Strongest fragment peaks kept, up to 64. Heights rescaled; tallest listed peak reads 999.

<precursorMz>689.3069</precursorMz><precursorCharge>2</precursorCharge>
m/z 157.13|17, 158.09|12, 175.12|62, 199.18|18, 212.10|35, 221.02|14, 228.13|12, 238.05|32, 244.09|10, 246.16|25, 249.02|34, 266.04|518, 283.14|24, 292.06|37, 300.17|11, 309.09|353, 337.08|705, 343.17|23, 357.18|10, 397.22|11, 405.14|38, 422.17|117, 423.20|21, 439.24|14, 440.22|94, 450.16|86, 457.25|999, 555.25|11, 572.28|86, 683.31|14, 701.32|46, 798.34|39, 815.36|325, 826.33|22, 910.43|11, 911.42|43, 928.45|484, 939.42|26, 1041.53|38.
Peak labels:
  175.12 y1
  246.16 y2
  457.25 y4
  572.28 y5
  701.32 y6
  815.36 y7
  928.45 y8
  1041.53 y9
  266.04 b2
  337.08 b3
  450.16 b4
  158.09 y1-17
  343.17 y3-17
  439.24 y4-18
  440.22 y4-17
  555.25 y5-17
  683.31 y6-18
  798.34 y7-17
  910.43 y8-18
  911.42 y8-17
  249.02 b2-17
  238.05 a2
  309.09 a3
  422.17 a4
  212.10 internal-PN
  228.13 internal-IN
  244.09 internal-NE
  283.14 internal-PNA
  357.18 internal-INE
Candidate: C(triox)NAIINEDPNAR
Chance of being right: 0.85
Close rivals: other 0.15
Mods: trioxidation on C1
Backbone bonds with an ion: 9 of 11
Observed mass: 1376.599 Da

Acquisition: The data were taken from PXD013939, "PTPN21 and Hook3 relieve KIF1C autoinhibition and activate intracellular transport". The analysed material came from Homo sapiens. Experimental condition: material: purified recombinant KIF1C-GFP with PTPN21 FERM domain; treatment: PTPN21 FERM domain; salt: 150 mM NaCl. Digestion enzyme: trypsin. The instrument was Orbitrap Fusion.